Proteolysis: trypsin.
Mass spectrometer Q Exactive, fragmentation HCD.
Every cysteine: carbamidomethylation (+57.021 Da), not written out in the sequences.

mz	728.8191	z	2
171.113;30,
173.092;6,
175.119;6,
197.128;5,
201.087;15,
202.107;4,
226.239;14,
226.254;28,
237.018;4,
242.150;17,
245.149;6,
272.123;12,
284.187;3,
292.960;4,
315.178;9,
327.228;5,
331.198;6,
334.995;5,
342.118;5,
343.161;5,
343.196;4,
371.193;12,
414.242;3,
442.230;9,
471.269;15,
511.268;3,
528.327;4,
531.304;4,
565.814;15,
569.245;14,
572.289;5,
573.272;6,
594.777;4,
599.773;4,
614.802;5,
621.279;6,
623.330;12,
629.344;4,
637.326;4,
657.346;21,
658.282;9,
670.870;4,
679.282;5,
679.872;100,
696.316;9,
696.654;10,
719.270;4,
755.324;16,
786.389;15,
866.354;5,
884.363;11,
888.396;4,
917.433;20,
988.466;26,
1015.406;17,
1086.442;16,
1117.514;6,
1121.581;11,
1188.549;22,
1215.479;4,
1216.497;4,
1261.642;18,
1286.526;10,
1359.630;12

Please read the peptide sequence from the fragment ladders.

For precursor m/z 728.8191 and charge 2+: neutral mass 1455.624 Da.

y series, C-terminal end first, starting from the mass of water plus a proton (19.018):
y1 175.119: +156.101 = R
y2 342.118: +166.999 = S(+79.97)
y ion 569.245: +227.127 = a gap that fits A + R, or L/I + N, or Q + V (order open)
y ion 755.324: +186.079 = W
y ion 884.363: +129.039 = E
y ion 1015.406: +131.043 = M
y ion 1086.442: +71.036 = A
y ion 1215.479: +129.037 = E
y ion 1286.526: +71.047 = A
From the final y ion to the whole peptide (MH+): 170.10 = a gap that fits A + V, or G + L/I (order open)

The b ladder begins at 1.007 (a proton) and is read from the N-terminus:
b2 171.113: +170.106 = a gap that fits A + V, or G + L/I (order open)
b3 242.150: +71.037 = A
b4 371.193: +129.043 = E
b5 442.230: +71.037 = A
b6 573.272: +131.042 = M
b8 888.396: +315.124 = a gap that fits E + W (order open)

Putting the steps together: <gap 170.106>AEAMEW<gap 227.127>S(ph)R. This is not a full sequence.

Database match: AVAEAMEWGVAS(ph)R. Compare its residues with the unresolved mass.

Gap 170.106 -> AV (170.106)
Gap 227.127 -> GVA (227.127)
The whole peptide comes to 1455.622 Da, against 1455.624 measured.

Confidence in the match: confident
Assignments: b_2 171.11, int AE-CO 173.09, y_1 175.12, int AE 201.09, b_3 242.15, int AEA 272.12, y_3-H3PO4 315.18, y_2 342.12, a_4 343.20, b_4 371.19, y_4-H3PO4 414.24, b_5 442.23, y_5-H3PO4 471.27, y_5 569.25, b_6 573.27, y_11-H3PO4^2 594.78, y_6-H3PO4 657.35, y_6 755.32, y_7-H3PO4 786.39, y_7-H2O 866.35, y_7 884.36, b_8 888.40, y_8-H3PO4 917.43, y_9-H3PO4 988.47, y_8 1015.41, y_9 1086.44, y_10-H3PO4 1117.51, y_11-H3PO4 1188.55, y_10 1215.48, y_11 1286.53